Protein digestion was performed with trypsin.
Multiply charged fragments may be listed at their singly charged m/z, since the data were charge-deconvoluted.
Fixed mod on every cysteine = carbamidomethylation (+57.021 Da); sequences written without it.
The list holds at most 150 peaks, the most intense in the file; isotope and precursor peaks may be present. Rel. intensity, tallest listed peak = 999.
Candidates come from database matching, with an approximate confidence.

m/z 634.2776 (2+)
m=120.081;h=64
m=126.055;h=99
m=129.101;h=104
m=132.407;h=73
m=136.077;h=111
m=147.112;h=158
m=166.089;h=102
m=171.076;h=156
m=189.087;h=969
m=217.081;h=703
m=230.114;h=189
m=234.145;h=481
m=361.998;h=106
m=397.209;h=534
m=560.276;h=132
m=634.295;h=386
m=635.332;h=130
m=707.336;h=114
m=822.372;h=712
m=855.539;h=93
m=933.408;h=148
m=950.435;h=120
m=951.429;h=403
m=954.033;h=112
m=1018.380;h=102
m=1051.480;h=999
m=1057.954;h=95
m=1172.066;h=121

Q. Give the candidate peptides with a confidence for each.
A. SETQDFYYSK (99%)

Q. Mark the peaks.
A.
F immonium	120.08
y1-H2O	129.10
Y immonium	136.08
y1	147.11
a2	189.09
b2	217.08
internal-TQ	230.11
y2	234.15
y3	397.21
y4	560.28
y5	707.34
y6	822.37
y7-NH3	933.41
y7	950.44
y8	1051.48

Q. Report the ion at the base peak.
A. m/z 1051.480, ion y8, the last 8 residues (TQDFYYSK), charge 1+.